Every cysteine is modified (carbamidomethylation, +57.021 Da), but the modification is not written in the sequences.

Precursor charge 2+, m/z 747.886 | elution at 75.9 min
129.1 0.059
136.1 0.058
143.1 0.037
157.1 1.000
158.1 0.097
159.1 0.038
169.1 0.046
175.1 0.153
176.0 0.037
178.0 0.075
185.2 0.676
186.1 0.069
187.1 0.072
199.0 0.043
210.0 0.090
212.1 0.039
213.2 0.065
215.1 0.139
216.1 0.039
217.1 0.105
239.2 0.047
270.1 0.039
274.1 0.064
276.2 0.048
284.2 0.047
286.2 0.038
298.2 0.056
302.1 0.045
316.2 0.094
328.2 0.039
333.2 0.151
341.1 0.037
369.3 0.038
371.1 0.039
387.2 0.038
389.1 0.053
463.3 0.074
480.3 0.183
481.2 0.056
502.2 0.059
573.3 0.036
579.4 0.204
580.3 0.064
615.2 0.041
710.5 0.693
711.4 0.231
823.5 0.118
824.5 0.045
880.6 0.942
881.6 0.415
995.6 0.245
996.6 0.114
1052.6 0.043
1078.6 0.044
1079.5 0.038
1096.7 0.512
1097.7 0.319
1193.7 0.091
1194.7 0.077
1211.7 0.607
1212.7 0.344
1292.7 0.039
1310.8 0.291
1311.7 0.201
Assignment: AIVDTN(+0.98)GIMVFGTR
How sure: confident, 98%
Other contenders: none found
Intensity explained: 81% | Bonds covered: 12 of 13
Marked peaks: 157.1 -> a2; 175.1 -> y1; 185.2 -> b2; 276.2 -> y2; 284.2 -> b3; 316.2 -> y3-NH3; 333.2 -> y3; 463.3 -> y4-NH3; 480.3 -> y4; 481.2 -> y4 isotope; 579.4 -> y5; 580.3 -> y5 isotope; 615.2 -> b6; 710.5 -> y6; 711.4 -> y6 isotope; 823.5 -> y7; 824.5 -> y7 isotope; 880.6 -> y8; 881.6 -> y8 isotope; 995.6 -> y9; 996.6 -> y9 isotope; 1078.6 -> y10-H2O; 1096.7 -> y10; 1097.7 -> y10 isotope; 1193.7 -> y11-H2O; 1211.7 -> y11; 1212.7 -> y11 isotope; 1310.8 -> y12; 1311.7 -> y12 isotope

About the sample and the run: Peptides were generated by digestion with trypsin. The fragments were produced by HCD. Expect fragment mass errors of up to 0.5 m/z.